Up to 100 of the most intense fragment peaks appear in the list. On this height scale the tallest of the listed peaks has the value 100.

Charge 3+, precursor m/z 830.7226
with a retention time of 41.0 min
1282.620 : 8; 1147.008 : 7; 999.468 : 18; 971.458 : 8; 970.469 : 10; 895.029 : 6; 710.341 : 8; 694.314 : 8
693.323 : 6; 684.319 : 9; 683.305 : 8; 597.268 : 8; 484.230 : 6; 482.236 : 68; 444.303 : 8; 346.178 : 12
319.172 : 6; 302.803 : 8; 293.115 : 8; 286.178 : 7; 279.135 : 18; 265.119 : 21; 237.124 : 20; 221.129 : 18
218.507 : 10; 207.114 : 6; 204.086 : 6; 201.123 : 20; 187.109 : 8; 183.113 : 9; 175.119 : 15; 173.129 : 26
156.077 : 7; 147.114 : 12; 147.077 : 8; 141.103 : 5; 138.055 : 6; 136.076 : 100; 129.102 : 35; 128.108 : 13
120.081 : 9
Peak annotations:
136.076,imm Y
173.129,a2
175.119,y1
183.113,b2-H2O
201.123,b2
237.124,int(TY-CO)
265.119,int(TY)
293.115,int(YE)
319.172,y3
346.178,b3-H2O
482.236,y4
597.268,y5
693.323,y6-NH3
710.341,y6
970.469,y8
999.468,y18^2+
1282.620,y11
Likeliest peptide: VTYEGGETSQRPSQPYIDYGSR (90%)
Calculated monoisotopic mass: 2489.1459 Da
Intensity explained: 61%
Bond coverage: 9 of 21
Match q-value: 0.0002
Precursor neutral mass: 2489.146 Da
Specificity: one end was not made by the enzyme
Stretches of unproven order: V1-T2, Y3-E4, G5-R11, P12-Q14, P15-Y16, G20-S21

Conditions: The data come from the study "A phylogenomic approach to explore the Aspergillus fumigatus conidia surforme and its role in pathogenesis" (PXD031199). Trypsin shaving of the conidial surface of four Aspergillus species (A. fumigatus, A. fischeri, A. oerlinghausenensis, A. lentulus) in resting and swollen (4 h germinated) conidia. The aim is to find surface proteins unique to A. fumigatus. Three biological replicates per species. Recorded for this sample: material: conidial surface peptides (trypsin shaving); medium: potato dextrose agar. The digestion used trypsin. Data were collected on Q Exactive HF.